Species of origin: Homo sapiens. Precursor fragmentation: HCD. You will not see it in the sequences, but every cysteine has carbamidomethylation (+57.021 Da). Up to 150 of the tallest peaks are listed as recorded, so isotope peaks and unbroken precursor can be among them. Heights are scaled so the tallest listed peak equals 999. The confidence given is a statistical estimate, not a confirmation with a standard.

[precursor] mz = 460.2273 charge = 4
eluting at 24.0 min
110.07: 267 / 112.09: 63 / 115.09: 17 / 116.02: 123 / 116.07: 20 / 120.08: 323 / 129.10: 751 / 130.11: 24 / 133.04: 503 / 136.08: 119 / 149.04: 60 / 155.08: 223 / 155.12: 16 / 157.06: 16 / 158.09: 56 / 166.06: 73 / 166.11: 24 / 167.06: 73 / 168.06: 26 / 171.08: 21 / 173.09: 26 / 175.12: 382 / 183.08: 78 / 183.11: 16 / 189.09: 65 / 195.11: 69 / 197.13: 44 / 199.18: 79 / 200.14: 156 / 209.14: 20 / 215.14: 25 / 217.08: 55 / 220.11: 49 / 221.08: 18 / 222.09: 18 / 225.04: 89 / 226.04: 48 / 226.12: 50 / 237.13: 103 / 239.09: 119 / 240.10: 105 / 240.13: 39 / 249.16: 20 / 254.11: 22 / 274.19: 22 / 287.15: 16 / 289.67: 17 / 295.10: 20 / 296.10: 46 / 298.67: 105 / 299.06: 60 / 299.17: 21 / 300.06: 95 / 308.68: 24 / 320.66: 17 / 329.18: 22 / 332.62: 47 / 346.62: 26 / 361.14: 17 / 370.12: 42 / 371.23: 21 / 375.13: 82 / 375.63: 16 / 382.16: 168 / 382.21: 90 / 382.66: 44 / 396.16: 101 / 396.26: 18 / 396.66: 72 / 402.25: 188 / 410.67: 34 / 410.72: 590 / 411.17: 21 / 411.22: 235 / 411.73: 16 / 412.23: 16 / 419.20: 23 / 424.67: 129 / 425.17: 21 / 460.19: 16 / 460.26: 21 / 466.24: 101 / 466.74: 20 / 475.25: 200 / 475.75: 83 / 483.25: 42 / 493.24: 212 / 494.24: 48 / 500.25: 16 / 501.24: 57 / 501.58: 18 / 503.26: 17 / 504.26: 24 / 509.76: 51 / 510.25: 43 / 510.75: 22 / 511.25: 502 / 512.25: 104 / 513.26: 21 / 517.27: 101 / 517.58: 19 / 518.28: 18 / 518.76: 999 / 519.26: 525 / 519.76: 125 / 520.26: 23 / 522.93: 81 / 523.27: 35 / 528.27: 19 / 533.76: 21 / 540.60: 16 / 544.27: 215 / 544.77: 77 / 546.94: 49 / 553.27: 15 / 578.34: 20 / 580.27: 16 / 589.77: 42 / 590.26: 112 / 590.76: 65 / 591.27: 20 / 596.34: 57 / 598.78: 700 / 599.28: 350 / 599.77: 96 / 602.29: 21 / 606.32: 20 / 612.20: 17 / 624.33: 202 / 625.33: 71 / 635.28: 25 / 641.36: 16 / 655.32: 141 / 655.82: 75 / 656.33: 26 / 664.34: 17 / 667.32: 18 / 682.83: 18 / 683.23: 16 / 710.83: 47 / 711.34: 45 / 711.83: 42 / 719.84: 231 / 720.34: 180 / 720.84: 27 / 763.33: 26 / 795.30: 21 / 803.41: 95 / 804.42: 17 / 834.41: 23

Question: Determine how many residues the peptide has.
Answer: 15 residues in total.

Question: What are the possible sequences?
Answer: EAAKEICSEFRDQVR
Conf.: near certain

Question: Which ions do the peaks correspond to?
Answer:
112.09 → immonium R-NH3
120.08 → immonium F
133.04 → immonium C(cam)
158.09 → y1-NH3
173.09 → a2
175.12 → y1
183.08 → b2-H2O
189.09 → internal SE-CO
200.14 → internal AK
217.08 → internal SE
254.11 → b3-H2O
274.19 → y2
329.18 → internal AKE
371.23 → internal KEI
382.21 → b4-H2O
402.25 → y3
410.72 → y6^2+
411.22 → y6^2+ 13C
411.73 → y6^2+ 13C2
412.23 → y6^2+ 13C3
419.20 → internal FRD
466.24 → y7-H2O^2+
475.25 → y7^2+
475.75 → y7^2+ 13C
500.25 → y4-NH3
509.76 → y8-H2O^2+
510.25 → y8-H2O^2+ 13C
511.25 → b5-H2O
512.25 → b5-H2O 13C
517.27 → y4
518.28 → y4 13C
518.76 → y8^2+
519.26 → y8^2+ 13C
519.76 → y8^2+ 13C2
520.26 → y8^2+ 13C3
522.93 → y12^3+
589.77 → y9-H2O^2+
590.26 → y9-NH3^2+
590.76 → y9-NH3^2+ 13C
591.27 → y9-NH3^2+ 13C2
598.78 → y9^2+
599.28 → y9^2+ 13C
599.77 → y9^2+ 13C2
624.33 → b6-H2O
625.33 → b6-H2O 13C
655.32 → y10^2+
655.82 → y10^2+ 13C
710.83 → y11-H2O^2+
711.34 → y11-H2O^2+ 13C
711.83 → y11-H2O^2+ 13C2
719.84 → y11^2+
720.34 → y11^2+ 13C
720.84 → y11^2+ 13C2
803.41 → y6-NH3
804.42 → y6-NH3 13C

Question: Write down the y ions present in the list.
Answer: y1, y2, y3, y4, y6, y7, y8, y9, y10, y11 and y12.

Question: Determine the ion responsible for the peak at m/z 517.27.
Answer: m/z 517.27, ion y4, the last 4 residues (DQVR), charge 1+.

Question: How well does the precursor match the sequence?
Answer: Error +0.7 ppm vs. calculated m/z 460.2270.